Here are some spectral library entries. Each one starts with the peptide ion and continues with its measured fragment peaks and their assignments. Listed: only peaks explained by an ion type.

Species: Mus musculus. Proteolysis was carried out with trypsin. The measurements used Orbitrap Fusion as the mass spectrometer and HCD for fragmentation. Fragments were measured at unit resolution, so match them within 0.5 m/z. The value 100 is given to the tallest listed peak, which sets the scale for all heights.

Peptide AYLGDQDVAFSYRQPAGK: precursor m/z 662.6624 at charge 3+
129.1 [11] = y1-H2O or y3-H2O^2+
130.1 [15] = y1-NH3
136.0 [55] = imm. Y
147.1 [10] = y1
204.2 [6] = y2
207.0 [72] = a2
235.1 [47] = b2
348.2 [7] = b3
372.2 [10] = y4
483.2 [5] = y5-NH3
562.7 [9] = y10^2+
584.7 [9] = b11^2+ or y16^3+
612.3 [13] = y11^2+
656.5 [17] = y6
669.8 [11] = y12^2+
725.4 [10] = y13-NH3^2+ or y13-H2O^2+
734.0 [22] = y13^2+
791.5 [21] = y14^2+
820.0 [100] = y15^2+
876.6 [78] = y16^2+
906.5 [14] = y8
907.4 [8] = y8 13C
958.1 [5] = y17^2+
1036.5 [5] = y9-NH3
1053.5 [20] = y9
1054.5 [5] = y9 13C
1124.5 [21] = y10
1125.6 [9] = y10 13C
1223.7 [6] = y11
1224.7 [5] = y11 13C
1338.7 [5] = y12
How sure: confident

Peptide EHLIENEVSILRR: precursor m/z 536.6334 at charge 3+
615.0 [100] = y10^2+
622.7 [35] = b5
671.3 [90] = y11^2+
How sure: confident

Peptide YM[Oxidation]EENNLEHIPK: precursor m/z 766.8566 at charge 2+
129.1 [58] = y1-H2O
147.0 [30] = y1
226.1 [15] = y2-H2O
244.2 [100] = y2
311.1 [22] = b2
494.2 [11] = y4
623.3 [16] = y5
1076.4 [19] = y9-NH3
1176.5 [20] = b9
1222.5 [30] = y10
1289.5 [19] = b10
1290.5 [16] = b10 13C
How sure: confident